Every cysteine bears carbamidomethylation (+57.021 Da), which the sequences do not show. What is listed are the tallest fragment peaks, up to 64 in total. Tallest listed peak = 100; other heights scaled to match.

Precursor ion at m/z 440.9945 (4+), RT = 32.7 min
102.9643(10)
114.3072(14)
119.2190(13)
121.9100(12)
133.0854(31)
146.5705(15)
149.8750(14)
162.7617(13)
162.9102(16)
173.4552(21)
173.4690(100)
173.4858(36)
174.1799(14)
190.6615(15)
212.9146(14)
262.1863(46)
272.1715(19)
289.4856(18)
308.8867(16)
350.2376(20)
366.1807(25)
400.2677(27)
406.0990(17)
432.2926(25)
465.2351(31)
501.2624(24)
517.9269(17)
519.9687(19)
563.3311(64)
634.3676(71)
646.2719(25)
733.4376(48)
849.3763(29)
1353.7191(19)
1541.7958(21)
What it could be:
* DAQHHGILGVVAYKPR (90%)
Mods: none; Formula: C79H125N25O21; Share of listed intensity explained: 31%; Taxon: Schizosaccharomyces japonicus; Neutral mass: 1759.949 Da; Residues the ladder does not order: D1-G6, I7-G9, P15-R16
Ion assignments:
634.3676 → y5
563.3311 → y4
733.4376 → y6
465.2351 → b9++
400.2677 → y3
646.2719 → b6
272.1715 → y2

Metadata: Biological source: Schizosaccharomyces japonicus. The proteins underwent trypsin digestion. Fragmentation: HCD; instrument: Orbitrap Fusion.